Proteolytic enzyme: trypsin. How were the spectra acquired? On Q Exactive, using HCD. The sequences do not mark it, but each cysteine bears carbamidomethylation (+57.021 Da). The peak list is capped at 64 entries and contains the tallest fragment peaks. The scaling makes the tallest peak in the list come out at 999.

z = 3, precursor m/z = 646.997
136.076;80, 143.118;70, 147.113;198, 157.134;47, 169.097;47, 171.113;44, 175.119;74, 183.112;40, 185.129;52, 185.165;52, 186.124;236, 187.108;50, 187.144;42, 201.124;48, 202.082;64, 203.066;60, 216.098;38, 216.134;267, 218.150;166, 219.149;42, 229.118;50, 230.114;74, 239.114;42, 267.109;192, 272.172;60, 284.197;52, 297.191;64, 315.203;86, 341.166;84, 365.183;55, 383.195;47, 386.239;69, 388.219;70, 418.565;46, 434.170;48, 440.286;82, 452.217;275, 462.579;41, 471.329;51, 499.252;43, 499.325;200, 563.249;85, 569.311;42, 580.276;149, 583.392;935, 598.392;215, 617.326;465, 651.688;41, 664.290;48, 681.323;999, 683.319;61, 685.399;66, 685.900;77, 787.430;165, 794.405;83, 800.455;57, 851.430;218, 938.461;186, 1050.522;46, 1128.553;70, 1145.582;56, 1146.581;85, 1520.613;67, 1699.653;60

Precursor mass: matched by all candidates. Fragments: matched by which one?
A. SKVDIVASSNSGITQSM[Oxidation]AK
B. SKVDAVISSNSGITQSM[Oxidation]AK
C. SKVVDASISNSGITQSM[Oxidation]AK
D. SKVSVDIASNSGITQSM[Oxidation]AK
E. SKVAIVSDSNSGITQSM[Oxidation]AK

Result: E, SKVAIVSDSNSGITQSM[Oxidation]AK.

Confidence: confident
Labelled peaks:
147.113	y_1
218.150	y_2
365.183	y_3
452.217	y_4
580.276	y_5
681.323	y_6
341.166	y_6^2
794.405	y_7
851.430	y_8
938.461	y_9
216.134	b_2
315.203	b_3
386.239	b_4
499.325	b_5
598.392	b_6
800.455	b_8
1145.582	b_12
201.124	y_2-NH3
388.219	y_4-CH4SO
563.249	y_5-NH3
617.326	y_6-CH4SO
787.430	y_8-CH4SO
297.191	b_3-H2O
1128.553	b_12-NH3
471.329	a_5
143.118	VA-CO internal
157.134	AI-CO internal
169.097	VS-H2O internal
171.113	VA internal
185.129	AI internal
187.108	VS internal
202.082	SN internal
203.066	SD internal
216.098	QS internal
230.114	TQ internal
284.197	VAI internal
434.170	QSM[Oxidation]A internal